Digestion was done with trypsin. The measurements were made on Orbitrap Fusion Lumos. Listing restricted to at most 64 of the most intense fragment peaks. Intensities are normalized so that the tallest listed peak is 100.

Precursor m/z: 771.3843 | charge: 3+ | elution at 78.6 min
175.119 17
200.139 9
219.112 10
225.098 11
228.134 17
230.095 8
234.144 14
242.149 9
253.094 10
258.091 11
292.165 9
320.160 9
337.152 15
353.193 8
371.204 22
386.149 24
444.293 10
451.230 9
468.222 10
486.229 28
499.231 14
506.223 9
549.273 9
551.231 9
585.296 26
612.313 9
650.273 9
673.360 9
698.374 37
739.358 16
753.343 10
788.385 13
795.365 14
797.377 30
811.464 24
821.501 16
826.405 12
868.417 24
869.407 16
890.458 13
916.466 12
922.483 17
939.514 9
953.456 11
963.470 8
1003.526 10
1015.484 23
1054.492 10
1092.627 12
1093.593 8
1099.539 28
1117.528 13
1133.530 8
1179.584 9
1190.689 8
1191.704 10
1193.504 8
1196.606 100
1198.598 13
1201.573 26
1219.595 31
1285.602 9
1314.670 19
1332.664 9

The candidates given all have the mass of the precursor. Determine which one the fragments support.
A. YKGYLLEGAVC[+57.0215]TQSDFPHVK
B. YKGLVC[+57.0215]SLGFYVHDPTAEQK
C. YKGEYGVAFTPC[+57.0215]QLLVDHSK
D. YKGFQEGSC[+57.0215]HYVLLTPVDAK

Option: C; peptide: YKGEYGVAFTPC[+57.0215]QLLVDHSK. Matched ions (b and y): 1 for A, 3 for B, 13 for C and 2 for D.

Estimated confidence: 0.99
What each peak is: [(219.112, "internal-AF"), (225.098, "internal-HS"), (228.134, "internal-GVA"), (230.095, "internal-PC[+57.0215]-CO"), (234.144, "y2"), (242.149, "internal-QL"), (253.094, "internal-DH"), (258.091, "internal-PC[+57.0215]"), (292.165, "b2"), (320.160, "internal-YGV"), (353.193, "y3-H2O"), (371.204, "y3"), (386.149, "internal-PC[+57.0215]Q"), (468.222, "y4-H2O"), (486.229, "y4"), (499.231, "internal-PC[+57.0215]QL"), (585.296, "y5"), (612.313, "internal-PC[+57.0215]QLL"), (698.374, "y6"), (797.377, "b7"), (811.464, "y7"), (868.417, "b8"), (939.514, "y8"), (1015.484, "b9"), (1099.539, "y9"), (1179.584, "y10-NH3"), (1196.606, "y10")]